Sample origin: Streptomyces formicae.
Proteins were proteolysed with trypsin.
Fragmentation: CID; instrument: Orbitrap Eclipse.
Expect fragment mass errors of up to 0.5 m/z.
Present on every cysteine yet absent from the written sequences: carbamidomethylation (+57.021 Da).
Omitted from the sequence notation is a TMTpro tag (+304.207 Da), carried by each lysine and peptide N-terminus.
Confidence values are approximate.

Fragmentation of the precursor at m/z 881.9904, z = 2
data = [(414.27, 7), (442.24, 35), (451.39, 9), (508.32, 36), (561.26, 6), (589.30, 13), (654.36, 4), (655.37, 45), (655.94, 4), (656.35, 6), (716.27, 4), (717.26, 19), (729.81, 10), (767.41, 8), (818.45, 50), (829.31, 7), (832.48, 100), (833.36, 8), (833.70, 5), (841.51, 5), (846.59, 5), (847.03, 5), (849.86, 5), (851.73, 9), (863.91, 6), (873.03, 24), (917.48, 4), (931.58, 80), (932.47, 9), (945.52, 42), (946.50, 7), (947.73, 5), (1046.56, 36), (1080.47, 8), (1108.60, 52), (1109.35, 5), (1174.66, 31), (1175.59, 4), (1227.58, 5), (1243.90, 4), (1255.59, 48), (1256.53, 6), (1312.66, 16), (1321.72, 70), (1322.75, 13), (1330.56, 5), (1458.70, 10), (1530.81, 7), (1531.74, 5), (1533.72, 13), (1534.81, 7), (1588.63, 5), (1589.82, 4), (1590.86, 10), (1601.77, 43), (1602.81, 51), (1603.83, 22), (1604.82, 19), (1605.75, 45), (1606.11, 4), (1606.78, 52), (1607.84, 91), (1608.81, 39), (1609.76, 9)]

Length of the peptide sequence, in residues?
Peptide length = 9 residues.

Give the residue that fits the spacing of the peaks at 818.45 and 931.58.
The residue matching the gap of 113.13 is leucine or isoleucine (L/I), residue mass 113.08.

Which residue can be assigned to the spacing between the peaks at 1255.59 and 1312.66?
Difference 57.07, in line with glycine (G) (residue mass 57.02).

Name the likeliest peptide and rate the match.
HFQDLYFGK - 99%

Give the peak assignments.
451.39 (y_1) | 508.32 (y_2) | 655.37 (y_3) | 818.45 (y_4) | 931.58 (y_5) | 1046.56 (y_6) | 1174.66 (y_7) | 1321.72 (y_8) | 442.24 (b_1) | 589.30 (b_2) | 717.26 (b_3) | 832.48 (b_4) | 945.52 (b_5) | 1108.60 (b_6) | 1255.59 (b_7) | 1312.66 (b_8) | 414.27 (a_1) | 561.26 (a_2) | 917.48 (a_5) | 1080.47 (a_6) | 1227.58 (a_7) | 873.03 (parent-H2O++) | 833.36 (b_4 M+1) | 932.47 (y_5 M+1) | 946.50 (b_5 M+1) | 1175.59 (y_7 M+1) | 1256.53 (b_7 M+1) | 1322.75 (y_8 M+1)

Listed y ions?
y1, y2, y3, y4, y5, y6, y7 and y8.

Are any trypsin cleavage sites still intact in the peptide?
None.

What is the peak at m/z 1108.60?
Ion b_6 is the peak at m/z 1108.60: the first 6 residues (HFQDLY), charge 1+.

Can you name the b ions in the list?
b1, b2, b3, b4, b5, b6, b7 and b8.